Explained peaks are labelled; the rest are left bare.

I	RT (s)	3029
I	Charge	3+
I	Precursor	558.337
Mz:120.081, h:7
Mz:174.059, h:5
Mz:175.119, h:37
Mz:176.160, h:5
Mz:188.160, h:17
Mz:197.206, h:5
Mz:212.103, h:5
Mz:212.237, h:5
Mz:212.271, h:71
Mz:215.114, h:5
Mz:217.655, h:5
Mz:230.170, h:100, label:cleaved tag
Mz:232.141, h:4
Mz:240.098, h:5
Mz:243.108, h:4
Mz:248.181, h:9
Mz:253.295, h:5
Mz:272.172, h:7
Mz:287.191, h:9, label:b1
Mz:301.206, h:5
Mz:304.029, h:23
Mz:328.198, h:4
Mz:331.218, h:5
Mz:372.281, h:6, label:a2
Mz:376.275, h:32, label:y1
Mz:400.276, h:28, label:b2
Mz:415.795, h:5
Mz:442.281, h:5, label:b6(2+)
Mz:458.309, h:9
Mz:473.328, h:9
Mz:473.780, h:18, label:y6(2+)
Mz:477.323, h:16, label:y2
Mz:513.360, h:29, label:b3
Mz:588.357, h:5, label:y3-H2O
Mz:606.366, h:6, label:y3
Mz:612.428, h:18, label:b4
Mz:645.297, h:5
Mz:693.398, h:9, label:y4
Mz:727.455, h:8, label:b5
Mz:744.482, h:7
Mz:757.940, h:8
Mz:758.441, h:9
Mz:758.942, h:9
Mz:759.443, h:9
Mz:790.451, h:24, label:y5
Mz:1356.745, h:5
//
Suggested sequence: [TMT6plex]-GLLVDRPSETK[TMT6plex]
Reliability: 0.99
Modifications: a TMT 6/10/11-plex tag on the N-terminus and a TMT 6/10/11-plex tag on K11
Theoretical neutral mass: 1671.9925 Da
Intensity explained: 50%
Bond coverage: 10 of 10
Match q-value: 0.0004
Protein match: Apoptotic chromatin condensation inducer in the nucleus (Acin1, Q9JIX8)
Protein positions: 1096-1106
Measured neutral mass: 1671.989 Da

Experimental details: Sample from Mus musculus. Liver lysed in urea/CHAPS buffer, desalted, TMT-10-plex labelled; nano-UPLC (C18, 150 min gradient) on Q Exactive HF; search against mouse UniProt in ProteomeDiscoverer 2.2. Sample details: material: liver. Protein digestion was performed with trypsin. Run on Q Exactive HF.